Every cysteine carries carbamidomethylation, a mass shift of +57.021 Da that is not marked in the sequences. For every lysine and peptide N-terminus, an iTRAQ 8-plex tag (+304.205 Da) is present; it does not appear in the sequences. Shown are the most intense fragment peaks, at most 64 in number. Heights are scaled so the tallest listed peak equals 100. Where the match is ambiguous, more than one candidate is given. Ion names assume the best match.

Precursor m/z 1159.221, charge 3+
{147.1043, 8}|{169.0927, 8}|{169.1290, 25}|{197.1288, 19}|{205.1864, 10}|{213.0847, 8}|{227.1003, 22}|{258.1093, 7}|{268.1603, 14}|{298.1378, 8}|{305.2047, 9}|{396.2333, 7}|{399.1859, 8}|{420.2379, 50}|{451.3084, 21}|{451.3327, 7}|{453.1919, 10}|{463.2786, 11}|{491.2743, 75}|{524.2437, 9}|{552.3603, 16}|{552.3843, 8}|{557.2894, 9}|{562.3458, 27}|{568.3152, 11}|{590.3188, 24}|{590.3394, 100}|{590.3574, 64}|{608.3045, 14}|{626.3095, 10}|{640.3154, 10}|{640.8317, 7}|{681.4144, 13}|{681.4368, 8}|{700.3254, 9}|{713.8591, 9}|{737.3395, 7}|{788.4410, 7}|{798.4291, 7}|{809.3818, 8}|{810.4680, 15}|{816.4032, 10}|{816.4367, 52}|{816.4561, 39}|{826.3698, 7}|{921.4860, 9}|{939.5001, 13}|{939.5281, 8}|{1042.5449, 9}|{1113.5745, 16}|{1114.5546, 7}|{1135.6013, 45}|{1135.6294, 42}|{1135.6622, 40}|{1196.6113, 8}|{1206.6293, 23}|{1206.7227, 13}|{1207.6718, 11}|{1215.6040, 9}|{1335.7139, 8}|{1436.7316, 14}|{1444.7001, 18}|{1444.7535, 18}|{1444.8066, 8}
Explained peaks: 590.34 is b3, 491.27 is b2, 816.44 is b5, 420.24 is b1, 1135.60 is y7, 562.35 is a3, 1206.63 is y8, 227.10 is int. PE, 197.13 is int. VP, 1444.70 is b11, 1113.57 is b8, 552.36 is y2, 1436.73 is y10, 939.50 is y5, 681.41 is y3, 568.32 is y7^2, 463.28 is a2, 626.31 is int. PVAQET, 921.49 is y5-18, 1042.54 is b7, 298.14 is int. PEA, 1335.71 is y9, 1196.61 is b9-18, 399.19 is int. PEAT, 258.11 is int. QE, 798.43 is b5-18, 788.44 is a5
Ranking:
1) DAVPEPEATTEAPVAQETEAPVEEETK | very strong
Monoisotopic mass: 3474.7351 Da; Matched intensity: 53%; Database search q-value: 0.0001

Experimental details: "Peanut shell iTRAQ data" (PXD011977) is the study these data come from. Biological source: Arachis hypogaea. Proteolytic enzyme: trypsin. Spectrometer: TripleTOF 5600.